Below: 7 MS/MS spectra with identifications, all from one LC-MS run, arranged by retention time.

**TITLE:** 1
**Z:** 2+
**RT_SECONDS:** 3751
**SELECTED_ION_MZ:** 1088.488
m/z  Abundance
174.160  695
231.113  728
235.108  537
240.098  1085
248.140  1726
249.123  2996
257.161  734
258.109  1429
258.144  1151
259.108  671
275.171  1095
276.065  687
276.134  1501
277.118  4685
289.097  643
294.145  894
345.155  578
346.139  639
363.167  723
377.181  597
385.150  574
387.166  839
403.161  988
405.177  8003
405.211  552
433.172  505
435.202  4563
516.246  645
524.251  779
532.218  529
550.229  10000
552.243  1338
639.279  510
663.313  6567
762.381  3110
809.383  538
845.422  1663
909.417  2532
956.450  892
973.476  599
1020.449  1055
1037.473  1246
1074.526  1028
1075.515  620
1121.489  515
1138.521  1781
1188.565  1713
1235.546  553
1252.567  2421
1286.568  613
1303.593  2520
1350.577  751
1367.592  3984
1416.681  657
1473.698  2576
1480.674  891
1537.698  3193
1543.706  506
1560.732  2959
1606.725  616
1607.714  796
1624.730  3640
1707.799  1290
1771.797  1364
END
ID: FEQFSGLDNTQM(+15.99)VIDC(+57.02)QK, almost certain
Stretches of unproven order: F1-E2, Q17-K18
Explained peaks:
550.229 y4
405.177 b3
663.313 y5
277.118 b2
435.202 y3
1367.592 y11
1624.730 y14
1537.698 y13
762.381 y6
249.123 a2
1560.732 y14-CH4SO
1473.698 y13-CH4SO
909.417 y7
1303.593 y11-CH4SO
1252.567 y10
1138.521 y9
248.140 int. QF-CO
1188.565 y10-CH4SO
845.422 y7-CH4SO
276.134 int. QF
258.109 int. EQ
1771.797 y15
552.243 b4
1707.799 y15-CH4SO
1037.473 y8
258.144 y2-NH3
275.171 y2
240.098 int. EQ-H2O
1020.449 b9-H2O
1074.526 y9-CH4SO
1480.674 y12
387.166 b3-H2O
1607.714 y14-NH3
524.251 a4
1350.577 y11-NH3
257.161 y2-H2O
363.167 int. QFS
276.065 int. DC(+57.02)
259.108 b2-H2O
1416.681 y12-CH4SO
289.097 int. C(+57.02)Q
1606.725 y14-H2O
973.476 y8-CH4SO
377.181 a3
345.155 int. QFS-H2O
1235.546 y10-NH3
405.211 int. FSGL
809.383 b7
235.108 int. FS
532.218 y4-H2O
1121.489 b10-H2O
639.279 b5

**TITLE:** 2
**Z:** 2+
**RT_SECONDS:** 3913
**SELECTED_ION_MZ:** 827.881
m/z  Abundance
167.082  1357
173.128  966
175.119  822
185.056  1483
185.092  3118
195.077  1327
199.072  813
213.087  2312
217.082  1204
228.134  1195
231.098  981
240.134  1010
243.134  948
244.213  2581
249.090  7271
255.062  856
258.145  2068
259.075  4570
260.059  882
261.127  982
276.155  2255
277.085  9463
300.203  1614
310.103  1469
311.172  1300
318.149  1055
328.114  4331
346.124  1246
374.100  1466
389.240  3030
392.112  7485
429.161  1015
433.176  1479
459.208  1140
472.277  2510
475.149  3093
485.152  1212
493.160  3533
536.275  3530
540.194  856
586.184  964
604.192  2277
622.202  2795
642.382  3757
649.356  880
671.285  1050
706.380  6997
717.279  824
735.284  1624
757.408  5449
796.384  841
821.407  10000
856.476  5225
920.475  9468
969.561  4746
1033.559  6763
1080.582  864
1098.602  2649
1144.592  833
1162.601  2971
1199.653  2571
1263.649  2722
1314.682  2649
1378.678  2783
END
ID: M(+15.99)EDTELVDGLM(+15.99)LEK, almost certain
Taxon: Entamoeba histolytica
Stretches of unproven order: M1-E2, E13-K14
Explained peaks:
821.407 y7
920.475 y8
277.085 b2
392.112 b3
249.090 a2
706.380 y6
1033.559 y9
757.408 y7-CH4SO
856.476 y8-CH4SO
969.561 y9-CH4SO
259.075 b2-H2O
328.114 b3-CH4SO
642.382 y6-CH4SO
493.160 b4
536.275 y4
475.149 b4-H2O
389.240 y3
1162.601 y10
622.202 b5
1378.678 y12
1263.649 y11
1098.602 y10-CH4SO
1314.682 y12-CH4SO
1199.653 y11-CH4SO
472.277 y4-CH4SO
213.087 b2-CH4SO
604.192 b5-H2O
276.155 y2
258.145 y2-H2O
735.284 b6
433.176 int. DGLM(+15.99)
374.100 b3-H2O
346.124 int. EDT
217.082 int. DT
459.208 int. DTEL
318.149 int. GLM(+15.99)
671.285 b6-CH4SO
429.161 b4-CH4SO
261.127 int. LM(+15.99)
231.098 int. TE
243.134 int. EL
649.356 y5
1144.592 y10-H2O
717.279 b6-H2O
199.072 int. DT-H2O

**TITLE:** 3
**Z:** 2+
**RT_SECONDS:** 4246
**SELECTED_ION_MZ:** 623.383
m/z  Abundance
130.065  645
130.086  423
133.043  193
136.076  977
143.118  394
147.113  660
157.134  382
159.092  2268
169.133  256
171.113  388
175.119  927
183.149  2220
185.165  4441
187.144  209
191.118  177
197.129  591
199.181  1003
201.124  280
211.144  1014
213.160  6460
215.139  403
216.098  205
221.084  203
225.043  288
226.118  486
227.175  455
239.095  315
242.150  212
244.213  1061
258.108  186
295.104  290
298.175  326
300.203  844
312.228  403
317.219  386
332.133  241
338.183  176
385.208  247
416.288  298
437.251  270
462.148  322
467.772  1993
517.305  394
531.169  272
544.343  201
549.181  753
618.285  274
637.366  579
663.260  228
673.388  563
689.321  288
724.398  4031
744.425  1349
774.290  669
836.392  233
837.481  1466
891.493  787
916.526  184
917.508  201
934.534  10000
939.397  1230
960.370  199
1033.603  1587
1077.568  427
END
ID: VIVPISSIVYR, almost certain
Taxon: Entamoeba histolytica
Stretches of unproven order: V1-I2, S7-I8
Explained peaks:
934.534 y8
213.160 b2
185.165 a2
724.398 y6
183.149 int. PI-CO
467.772 y8++
1033.603 y9
837.481 y7
211.144 int. PI
136.076 immonium Y
175.119 y1
197.129 int. VP
637.366 y5
312.228 b3
517.305 y9++
298.175 int. PIS
201.124 int. IS
437.251 y3
169.133 int. VP-CO
385.208 int. PISS
917.508 y8-NH3
916.526 y8-H2O
338.183 y2

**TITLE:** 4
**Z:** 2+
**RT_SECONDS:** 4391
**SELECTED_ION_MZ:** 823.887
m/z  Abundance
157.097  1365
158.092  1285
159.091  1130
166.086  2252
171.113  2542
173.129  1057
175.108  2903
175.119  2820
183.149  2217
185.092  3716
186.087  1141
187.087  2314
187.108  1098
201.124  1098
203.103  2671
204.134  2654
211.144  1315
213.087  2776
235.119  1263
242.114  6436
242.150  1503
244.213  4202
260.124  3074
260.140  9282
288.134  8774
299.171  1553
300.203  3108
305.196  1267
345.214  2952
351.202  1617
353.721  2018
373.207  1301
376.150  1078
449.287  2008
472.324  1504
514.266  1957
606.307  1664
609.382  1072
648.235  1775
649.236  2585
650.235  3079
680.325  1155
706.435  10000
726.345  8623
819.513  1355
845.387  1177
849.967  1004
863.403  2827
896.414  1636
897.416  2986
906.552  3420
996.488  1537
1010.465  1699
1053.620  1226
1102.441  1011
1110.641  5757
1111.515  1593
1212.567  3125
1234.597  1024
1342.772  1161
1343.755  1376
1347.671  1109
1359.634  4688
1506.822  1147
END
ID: TWFTTFHPDYFGK, almost certain
Stretches of unproven order: T1-W2, P8-D9, G12-K13
Explained peaks:
260.140 a2
288.134 b2
726.345 y6
1359.634 y11
1212.567 y10
863.403 y7
204.134 y2
514.266 y4
1010.465 y8
351.202 y3
1111.515 y9
845.387 y7-H2O
680.325 y11++
159.091 immonium W
187.108 y2-NH3
376.150 int. PDY

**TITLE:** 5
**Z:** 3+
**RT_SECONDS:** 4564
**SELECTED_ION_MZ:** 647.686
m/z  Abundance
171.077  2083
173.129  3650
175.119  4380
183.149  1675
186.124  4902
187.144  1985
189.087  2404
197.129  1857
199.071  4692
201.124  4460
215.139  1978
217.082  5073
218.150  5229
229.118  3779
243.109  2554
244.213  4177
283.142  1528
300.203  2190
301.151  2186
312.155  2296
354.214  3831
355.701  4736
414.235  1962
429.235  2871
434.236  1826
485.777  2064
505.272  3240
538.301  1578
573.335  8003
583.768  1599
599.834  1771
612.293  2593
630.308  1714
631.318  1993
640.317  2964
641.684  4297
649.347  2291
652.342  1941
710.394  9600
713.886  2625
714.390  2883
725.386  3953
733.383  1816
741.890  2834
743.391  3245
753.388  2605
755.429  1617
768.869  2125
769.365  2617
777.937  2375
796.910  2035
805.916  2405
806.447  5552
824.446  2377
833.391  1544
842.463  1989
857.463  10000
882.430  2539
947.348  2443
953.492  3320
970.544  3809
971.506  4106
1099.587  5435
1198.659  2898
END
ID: ESIGKDIVEIFHNQLAK, almost certain
Stretches of unproven order: E1-S2, A16-K17
Explained peaks:
857.463 y7
710.394 y6
573.335 y5
806.447 y14++
1099.587 y9
218.150 y2
217.082 b2
186.124 int. GK
355.701 y6++
199.071 b2-H2O
201.124 y2-NH3
641.684 precursor-H2O+++
971.506 b9
725.386 b7-H2O
970.544 y8
229.118 int. DI
953.492 b9-H2O
743.391 b7
1198.659 y10
714.390 y12++ iso1
429.235 y7++
741.890 b13++
713.886 y12++
612.293 b6-H2O
243.109 int. NQ
805.916 b14++
189.087 a2
824.446 b8-H2O
777.937 y13++
312.155 b3-H2O
301.151 int. GKD
485.777 y8++
796.910 b14-H2O++
842.463 b8
414.235 int. IGKD
599.834 y10++
630.308 b6

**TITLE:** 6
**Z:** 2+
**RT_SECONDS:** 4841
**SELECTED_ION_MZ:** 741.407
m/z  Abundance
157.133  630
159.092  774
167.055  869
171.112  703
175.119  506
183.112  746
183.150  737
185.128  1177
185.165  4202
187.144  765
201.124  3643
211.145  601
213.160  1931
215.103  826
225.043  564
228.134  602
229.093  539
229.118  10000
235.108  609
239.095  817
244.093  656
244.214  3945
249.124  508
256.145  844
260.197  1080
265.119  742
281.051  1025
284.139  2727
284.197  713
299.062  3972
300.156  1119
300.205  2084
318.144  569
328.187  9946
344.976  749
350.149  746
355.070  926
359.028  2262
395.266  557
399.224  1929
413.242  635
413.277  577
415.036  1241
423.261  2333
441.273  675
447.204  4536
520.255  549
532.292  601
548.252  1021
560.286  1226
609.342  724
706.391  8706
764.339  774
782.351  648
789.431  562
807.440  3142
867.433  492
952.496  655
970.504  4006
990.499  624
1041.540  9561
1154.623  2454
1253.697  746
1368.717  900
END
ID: IDVIAYTPWYIK, almost certain
Taxon: Entamoeba histolytica
Stretches of unproven order: I11-K12
Explained peaks:
229.118 b2
328.187 b3
1041.540 y8
706.391 y5
447.204 int. PWY
185.165 int. VI-CO
970.504 y7
201.124 a2
807.440 y6
284.139 int. PW
1154.623 y9
423.261 y3
213.160 int. VI
399.224 int. DVIA
560.286 int. PWYI
185.128 int. IA
260.197 y2
548.252 int. YTPW
1368.717 y11
256.145 int. PW-CO
215.103 int. DV
159.092 immonium W
350.149 int. WY
1253.697 y10
265.119 int. YT
609.342 y4
284.197 int. VIA
441.273 b4
952.496 y7-H2O
157.133 int. IA-CO
235.108 int. AY
413.277 a4
789.431 y6-H2O

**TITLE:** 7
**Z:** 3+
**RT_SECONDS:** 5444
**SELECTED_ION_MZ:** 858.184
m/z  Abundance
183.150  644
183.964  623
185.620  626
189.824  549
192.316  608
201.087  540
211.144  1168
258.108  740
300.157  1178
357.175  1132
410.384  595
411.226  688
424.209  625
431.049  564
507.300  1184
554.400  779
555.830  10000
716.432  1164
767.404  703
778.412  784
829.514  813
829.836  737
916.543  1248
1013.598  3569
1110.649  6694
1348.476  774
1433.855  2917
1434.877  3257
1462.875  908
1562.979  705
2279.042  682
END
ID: IGEAVELSVLKPLIPPSLITVLDR, highly likely
Stretches of unproven order: I1-E3, A4-K11, P12-I14, I19-R24
Explained peaks:
555.830 y10++
1110.649 y10
1013.598 y9
1433.855 y13
916.543 y8
507.300 y9++
300.157 b3
211.144 int. PL
716.432 y6
357.175 int. GEAV
1462.875 b14
829.514 y7
258.108 int. GEA
183.150 int. PL-CO
201.087 int. EA

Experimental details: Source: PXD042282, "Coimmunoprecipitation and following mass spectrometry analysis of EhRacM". The sample analysed here came from Entamoeba histolytica HM-1:IMSS. DSP crosslinking, anti-HA agarose immunoprecipitation, HA-peptide elution; SP3 cleanup, reduction/alkylation, on-bead trypsin digestion; nanoLC C18 reverse-phase, Orbitrap Fusion Lumos DDA with HCD; Mascot/Scaffold search. Recorded for this sample: strain: HM-1:IMSS; material: trophozoites; genotype: HA-EhRacM overexpression; treatment: DSP crosslinking; medium: BIS medium; extract: anti-HA co-immunoprecipitation eluate. Proteins were subjected to digestion with trypsin. These spectra were measured on Orbitrap Fusion Lumos.